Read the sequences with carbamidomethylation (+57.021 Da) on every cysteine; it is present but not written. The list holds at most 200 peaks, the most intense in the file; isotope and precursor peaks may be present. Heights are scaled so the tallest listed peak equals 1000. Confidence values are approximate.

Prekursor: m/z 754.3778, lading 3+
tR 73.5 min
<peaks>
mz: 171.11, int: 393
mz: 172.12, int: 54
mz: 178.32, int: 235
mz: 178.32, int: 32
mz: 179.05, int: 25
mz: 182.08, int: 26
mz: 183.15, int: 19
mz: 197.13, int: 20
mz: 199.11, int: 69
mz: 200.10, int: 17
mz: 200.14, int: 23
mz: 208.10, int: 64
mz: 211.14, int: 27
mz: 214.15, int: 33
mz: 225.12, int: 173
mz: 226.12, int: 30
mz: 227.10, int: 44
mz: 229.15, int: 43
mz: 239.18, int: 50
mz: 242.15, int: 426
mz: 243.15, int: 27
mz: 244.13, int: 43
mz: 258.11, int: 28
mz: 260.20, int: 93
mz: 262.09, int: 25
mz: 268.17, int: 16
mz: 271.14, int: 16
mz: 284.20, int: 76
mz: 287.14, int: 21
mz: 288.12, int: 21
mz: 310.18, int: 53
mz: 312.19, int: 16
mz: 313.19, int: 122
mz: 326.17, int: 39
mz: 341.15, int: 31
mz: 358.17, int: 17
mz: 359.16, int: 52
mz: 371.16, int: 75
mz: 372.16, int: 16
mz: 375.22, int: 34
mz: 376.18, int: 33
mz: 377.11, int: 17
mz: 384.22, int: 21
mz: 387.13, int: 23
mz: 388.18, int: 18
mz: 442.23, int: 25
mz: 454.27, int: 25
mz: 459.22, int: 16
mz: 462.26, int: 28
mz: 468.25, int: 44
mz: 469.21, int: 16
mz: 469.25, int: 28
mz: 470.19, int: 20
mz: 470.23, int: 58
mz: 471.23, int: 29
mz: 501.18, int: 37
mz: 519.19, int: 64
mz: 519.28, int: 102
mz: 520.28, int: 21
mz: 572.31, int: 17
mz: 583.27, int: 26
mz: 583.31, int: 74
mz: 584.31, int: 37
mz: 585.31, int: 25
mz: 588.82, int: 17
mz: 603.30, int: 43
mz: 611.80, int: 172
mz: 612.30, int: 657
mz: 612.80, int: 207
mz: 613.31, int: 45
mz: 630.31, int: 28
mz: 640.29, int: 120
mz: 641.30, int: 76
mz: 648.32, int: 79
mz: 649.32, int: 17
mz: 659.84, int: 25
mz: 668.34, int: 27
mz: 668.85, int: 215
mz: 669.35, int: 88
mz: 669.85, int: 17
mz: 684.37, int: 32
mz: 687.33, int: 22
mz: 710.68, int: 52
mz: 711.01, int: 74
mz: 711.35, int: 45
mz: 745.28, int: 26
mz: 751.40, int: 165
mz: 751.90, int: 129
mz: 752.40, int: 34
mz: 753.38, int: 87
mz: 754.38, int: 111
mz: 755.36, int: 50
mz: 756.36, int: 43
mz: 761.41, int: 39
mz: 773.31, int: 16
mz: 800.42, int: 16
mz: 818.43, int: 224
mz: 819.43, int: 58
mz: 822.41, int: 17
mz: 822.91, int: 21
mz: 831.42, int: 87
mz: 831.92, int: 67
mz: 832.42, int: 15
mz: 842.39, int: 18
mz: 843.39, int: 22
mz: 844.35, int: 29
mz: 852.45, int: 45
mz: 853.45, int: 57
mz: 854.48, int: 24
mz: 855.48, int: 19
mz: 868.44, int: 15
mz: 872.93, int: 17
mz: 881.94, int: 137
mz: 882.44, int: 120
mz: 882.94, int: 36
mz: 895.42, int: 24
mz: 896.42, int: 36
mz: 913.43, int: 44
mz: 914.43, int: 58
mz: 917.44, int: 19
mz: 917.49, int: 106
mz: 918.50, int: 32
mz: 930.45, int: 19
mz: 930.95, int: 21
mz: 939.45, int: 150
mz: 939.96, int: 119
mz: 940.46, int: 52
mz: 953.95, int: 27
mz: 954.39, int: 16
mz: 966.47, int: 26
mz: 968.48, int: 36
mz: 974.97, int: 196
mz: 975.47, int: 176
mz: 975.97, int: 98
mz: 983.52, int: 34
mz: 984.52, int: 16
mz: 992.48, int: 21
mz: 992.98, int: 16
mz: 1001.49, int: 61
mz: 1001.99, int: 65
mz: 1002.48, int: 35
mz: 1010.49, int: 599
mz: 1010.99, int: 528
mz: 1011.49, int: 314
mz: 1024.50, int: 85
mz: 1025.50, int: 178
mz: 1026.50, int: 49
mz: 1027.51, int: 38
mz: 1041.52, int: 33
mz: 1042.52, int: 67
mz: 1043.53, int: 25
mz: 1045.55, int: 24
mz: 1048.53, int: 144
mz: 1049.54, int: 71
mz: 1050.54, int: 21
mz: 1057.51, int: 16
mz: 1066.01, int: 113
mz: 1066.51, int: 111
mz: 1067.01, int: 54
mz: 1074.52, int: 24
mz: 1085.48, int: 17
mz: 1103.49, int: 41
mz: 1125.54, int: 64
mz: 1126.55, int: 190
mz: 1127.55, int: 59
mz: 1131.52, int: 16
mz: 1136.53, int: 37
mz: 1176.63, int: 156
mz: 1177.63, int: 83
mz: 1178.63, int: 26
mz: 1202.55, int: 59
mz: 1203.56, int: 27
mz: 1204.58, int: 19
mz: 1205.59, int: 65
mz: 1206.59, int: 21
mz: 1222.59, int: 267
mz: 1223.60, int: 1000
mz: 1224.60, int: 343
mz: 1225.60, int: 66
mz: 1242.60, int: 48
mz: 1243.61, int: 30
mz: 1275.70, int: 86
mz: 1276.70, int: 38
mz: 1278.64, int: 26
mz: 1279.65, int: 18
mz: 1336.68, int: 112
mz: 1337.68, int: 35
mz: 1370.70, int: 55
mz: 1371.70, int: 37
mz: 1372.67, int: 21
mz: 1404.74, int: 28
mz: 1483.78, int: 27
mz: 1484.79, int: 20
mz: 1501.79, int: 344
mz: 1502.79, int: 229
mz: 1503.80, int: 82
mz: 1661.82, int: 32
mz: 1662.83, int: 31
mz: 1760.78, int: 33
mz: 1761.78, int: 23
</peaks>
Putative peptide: LQAADTCPEVKMVGLEGSDKL
Reliability: secure
Modified residues: only the fixed ones
Protein's organism: Homo sapiens
Cleavage: one end was not made by the enzyme
Marked peaks:
214.15: a2
225.12: b2-17
242.15: b2
243.15: b2+i
258.11: internal AAD
260.20: y2
271.14: internal QAA
288.12: internal ADT
313.19: b3
326.17: internal PEV
359.16: internal AADT
375.22: y3
377.11: internal DTC
384.22: b4
387.13: internal CPE
388.18: internal GSDK
454.27: internal PEVK
462.26: y4
519.28: y5
520.28: y5+i
583.27: b6-17
585.31: internal PEVKM
588.82: y11^2
630.31: y6-18
648.32: y6
649.32: y6+i
684.37: internal PEVKMV
751.40: y14^2
751.90: y14^2+i
752.40: y14^2+2i
754.38: precursor^3
761.41: y7
800.42: y8-18
818.43: y8
819.43: y8+i
822.41: y15-18^2
822.91: y15-17^2
831.42: y15^2
831.92: y15^2+i
832.42: y15^2+2i
872.93: y16-18^2
881.94: y16^2
882.44: y16^2+i
882.94: y16^2+2i
917.49: y9
918.50: y9+i
930.45: y17-18^2
930.95: y17-18^2+i
939.45: y17^2
939.96: y17^2+i
940.46: y17^2+2i
966.47: y18-17^2
974.97: y18^2
975.47: y18^2+i
975.97: y18^2+2i
1010.49: y19^2
1010.99: y19^2+i
1011.49: y19^2+2i
1048.53: y10
1049.54: y10+i
1050.54: y10+2i
1066.01: y20-17^2
1066.51: y20-17^2+i
1067.01: y20-17^2+2i
1074.52: y20^2
1176.63: y11
1177.63: y11+i
1178.63: y11+2i
1275.70: y12
1276.70: y12+i
1404.74: y13
1483.78: y14-18
1484.79: y14-18+i
1501.79: y14
1502.79: y14+i
1503.80: y14+2i
1661.82: y15
1662.83: y15+i

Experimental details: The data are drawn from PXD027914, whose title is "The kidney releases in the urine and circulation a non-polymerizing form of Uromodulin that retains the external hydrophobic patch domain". This one is from Homo sapiens. Recorded for this sample: method: Orbitrap Fusion Lumos, chymotrypsin digest, EThcD. Proteins were digested with chymotrypsin. Fragmentation technique: HCD.